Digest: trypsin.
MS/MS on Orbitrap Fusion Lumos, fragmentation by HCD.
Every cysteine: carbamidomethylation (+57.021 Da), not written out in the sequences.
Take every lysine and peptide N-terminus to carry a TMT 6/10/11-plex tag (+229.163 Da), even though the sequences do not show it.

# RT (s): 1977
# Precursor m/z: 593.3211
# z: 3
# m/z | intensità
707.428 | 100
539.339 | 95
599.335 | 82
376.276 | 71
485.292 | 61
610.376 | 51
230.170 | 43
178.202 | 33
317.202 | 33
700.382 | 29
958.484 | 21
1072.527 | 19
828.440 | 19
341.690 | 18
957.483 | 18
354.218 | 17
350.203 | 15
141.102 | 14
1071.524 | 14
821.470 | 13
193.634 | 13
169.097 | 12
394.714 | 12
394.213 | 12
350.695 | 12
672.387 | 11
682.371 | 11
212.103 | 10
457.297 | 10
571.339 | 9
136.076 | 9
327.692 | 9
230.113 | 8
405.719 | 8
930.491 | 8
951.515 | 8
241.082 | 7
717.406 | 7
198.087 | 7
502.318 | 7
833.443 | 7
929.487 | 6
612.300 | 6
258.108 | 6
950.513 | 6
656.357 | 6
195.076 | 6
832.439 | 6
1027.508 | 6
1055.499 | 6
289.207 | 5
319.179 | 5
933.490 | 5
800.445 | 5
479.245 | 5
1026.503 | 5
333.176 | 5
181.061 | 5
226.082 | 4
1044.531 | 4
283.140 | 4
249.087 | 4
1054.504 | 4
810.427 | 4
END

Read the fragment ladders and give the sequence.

The precursor appears at m/z 593.3211 with charge 3+; its neutral mass is 1776.941 Da.

y ions read from the C-terminal end; the starting point is water plus a proton (19.018):
y1 376.276: +357.258 = K(+229.16)
y2 539.339: +163.063 = Y
y3 610.376: +71.037 = A
y4 707.428: +97.052 = P
y5 821.470: +114.042 = N
y6 950.513: +129.043 = E
Delta mass, final y ion to intact peptide (MH+): 827.44 = a gap, not read here

From a start of one proton (1.007), the b ions read from the N-terminal end:
b1 317.202: +316.195 = S with the terminal +229.16
b3 485.292: +168.090 = a mass that would fit A + P
b4 599.335: +114.043 = N
b5 700.382: +101.047 = T
b6 828.440: +128.058 = Q
b7 957.483: +129.043 = E
b8 1071.524: +114.041 = N

These singly charged ions give only part of the sequence: S(168.090 Da)NTQENPAYK.

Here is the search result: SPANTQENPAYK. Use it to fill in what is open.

PA weighs 168.090, for the gap of 168.090.
The peptide's calculated mass is 1776.941 Da.

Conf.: almost certain, 99%
Identified fragments: immonium Y 136.076; int(PA-CO) 141.102; int(PA) 169.097; int(NP) 212.103; int(TQ) 230.113; whole tag 230.170; int(QE) 258.108; int(PAN) 283.140; a1 289.207; b1 317.202; y4^2 354.218; y1 376.276; a3 457.297; b3 485.292; y2 539.339; a4 571.339; b4 599.335; y3 610.376; a5 672.387; b5-H2O 682.371; b5 700.382; y4 707.428; a6 800.445; b6-H2O 810.427; y5 821.470; b6 828.440; a7 929.487; y6-NH3 933.490; y6 950.513; b7 957.483; b7 isotope 958.484; b8-NH3 1054.504; b8 1071.524